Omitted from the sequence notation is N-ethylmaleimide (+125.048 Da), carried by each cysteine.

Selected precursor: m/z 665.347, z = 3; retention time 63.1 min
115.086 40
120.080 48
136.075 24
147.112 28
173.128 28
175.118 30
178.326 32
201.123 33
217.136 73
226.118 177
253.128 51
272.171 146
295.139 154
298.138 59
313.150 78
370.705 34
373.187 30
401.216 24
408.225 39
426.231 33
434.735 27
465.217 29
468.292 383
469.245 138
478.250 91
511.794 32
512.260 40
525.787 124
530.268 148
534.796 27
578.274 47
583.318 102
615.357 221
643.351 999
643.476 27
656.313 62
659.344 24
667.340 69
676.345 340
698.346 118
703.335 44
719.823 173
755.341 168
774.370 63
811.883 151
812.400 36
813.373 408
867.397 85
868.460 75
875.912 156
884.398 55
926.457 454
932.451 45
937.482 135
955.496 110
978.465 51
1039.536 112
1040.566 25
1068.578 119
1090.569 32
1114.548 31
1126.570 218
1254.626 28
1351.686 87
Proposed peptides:
#1 RASGASIPQSLLDDDPVPR | 0.99
Mods: none
Elemental formula: C84H140N26O30
Calculated mass: 1993.0229 Da
Matched intensity: 76%
Cleavages seen: 13 of 18
Neutral mass: 1993.019 Da
Residues whose order the peaks leave open: R1-S6
Peak identities: 175.118 y1, 272.171 y2, 468.292 y4, 583.318 y5, 698.346 y6, 813.373 y7, 926.457 y8, 1039.536 y9, 1126.570 y10, 1254.626 y11, 1351.686 y12, 676.345 y12++, 530.268 b6, 643.351 b7, 370.705 b8++, 868.460 b9, 434.735 b9++, 955.496 b10, 478.250 b10++, 1068.578 b11, 534.796 b11++, 812.400 b16++, 667.340 y12-H2O++, 512.260 b6-H2O, 937.482 b10-H2O, 469.245 b10-H2O++, 525.787 b11-H2O++, 615.357 a7, 659.344 parent-H2O+++, 173.128 internal-SI-CO, 201.123 internal-SI, 226.118 internal-PQ, 295.139 internal-PQS-H2O, 313.150 internal-PQS, 426.231 internal-SIPQ

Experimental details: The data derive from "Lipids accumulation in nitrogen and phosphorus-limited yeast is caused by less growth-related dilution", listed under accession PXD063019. Species in the dataset: Yarrowia lipolytica and Rhodotorula toruloides. The digestion used trypsin. How were the ions fragmented? By HCD.